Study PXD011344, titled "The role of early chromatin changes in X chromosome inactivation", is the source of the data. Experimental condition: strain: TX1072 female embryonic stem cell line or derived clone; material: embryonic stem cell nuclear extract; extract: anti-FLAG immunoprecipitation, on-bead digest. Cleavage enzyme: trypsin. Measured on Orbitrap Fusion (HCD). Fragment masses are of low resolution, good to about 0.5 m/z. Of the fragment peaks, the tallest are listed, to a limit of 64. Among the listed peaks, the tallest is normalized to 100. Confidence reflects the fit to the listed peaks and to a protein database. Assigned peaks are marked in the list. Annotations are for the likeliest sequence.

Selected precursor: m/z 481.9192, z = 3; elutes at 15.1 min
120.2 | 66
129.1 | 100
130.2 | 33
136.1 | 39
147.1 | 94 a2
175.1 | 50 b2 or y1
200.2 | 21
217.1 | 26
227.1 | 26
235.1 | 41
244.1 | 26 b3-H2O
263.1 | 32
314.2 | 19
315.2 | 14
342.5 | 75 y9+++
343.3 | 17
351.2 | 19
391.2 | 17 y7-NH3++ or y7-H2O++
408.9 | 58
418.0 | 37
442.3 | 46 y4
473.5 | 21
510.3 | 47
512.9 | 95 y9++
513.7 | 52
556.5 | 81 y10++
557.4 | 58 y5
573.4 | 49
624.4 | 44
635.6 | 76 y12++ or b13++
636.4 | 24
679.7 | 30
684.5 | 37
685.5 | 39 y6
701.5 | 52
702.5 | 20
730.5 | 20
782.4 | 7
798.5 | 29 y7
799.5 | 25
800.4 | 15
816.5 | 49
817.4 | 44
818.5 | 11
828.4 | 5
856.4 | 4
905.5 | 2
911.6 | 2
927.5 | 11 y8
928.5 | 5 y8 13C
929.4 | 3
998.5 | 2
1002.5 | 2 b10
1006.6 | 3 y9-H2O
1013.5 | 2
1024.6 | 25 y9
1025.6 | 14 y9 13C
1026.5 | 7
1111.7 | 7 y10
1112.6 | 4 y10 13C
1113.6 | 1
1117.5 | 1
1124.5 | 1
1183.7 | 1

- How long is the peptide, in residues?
  The peptide is 14 residues long.

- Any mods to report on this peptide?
  No modifications to list.

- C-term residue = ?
  R (arginine).

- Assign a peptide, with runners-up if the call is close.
  SSSASPELKDGLPR (almost certain, 99%)